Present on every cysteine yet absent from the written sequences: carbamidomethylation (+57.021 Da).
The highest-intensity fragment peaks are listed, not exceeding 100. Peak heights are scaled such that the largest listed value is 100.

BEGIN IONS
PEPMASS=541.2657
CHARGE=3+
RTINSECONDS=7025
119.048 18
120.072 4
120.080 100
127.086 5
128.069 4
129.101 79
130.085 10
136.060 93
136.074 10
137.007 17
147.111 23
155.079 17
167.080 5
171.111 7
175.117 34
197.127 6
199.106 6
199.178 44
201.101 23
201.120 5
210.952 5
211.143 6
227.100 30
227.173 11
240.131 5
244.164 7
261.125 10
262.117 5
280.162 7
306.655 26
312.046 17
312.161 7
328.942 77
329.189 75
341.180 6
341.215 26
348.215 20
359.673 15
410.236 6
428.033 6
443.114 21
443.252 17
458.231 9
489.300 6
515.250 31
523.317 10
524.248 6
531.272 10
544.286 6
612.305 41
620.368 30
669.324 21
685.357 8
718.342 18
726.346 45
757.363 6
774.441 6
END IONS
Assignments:
y1+	175.117
y3+	329.189
y4+	458.231
y5+	515.250
y6+	612.305
y6++	306.655
y7+	669.324
y8+	726.346
b2+	227.173
b4+	341.215
y3-NH3+	312.161
b7-H3PO4+	685.357
a2+	199.178
internal GP-CO	127.086
internal GP	155.079
internal LG	171.111
internal EP-CO	199.106
internal EP	227.100
internal GGF	262.117
imm F	120.080
Leading candidate: LLGGFQS[Phospho]LGGPGEPGR (99%)
Modifications: phosphorylation on S7; Monoisotopic mass: 1620.7661 Da; Explained intensity: 47%; Neutral mass: 1620.775 Da; Residues the ladder does not order: F5-L8, P14-G15

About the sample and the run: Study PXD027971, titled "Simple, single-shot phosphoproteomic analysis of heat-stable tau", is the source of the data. The study covers Macaca mulatta and Rattus norvegicus. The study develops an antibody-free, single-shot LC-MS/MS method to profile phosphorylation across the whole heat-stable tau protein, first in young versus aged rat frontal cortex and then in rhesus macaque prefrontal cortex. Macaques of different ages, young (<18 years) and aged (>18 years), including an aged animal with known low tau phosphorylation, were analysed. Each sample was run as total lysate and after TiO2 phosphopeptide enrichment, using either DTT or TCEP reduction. The digest was prepared with trypsin. Run on Q Exactive.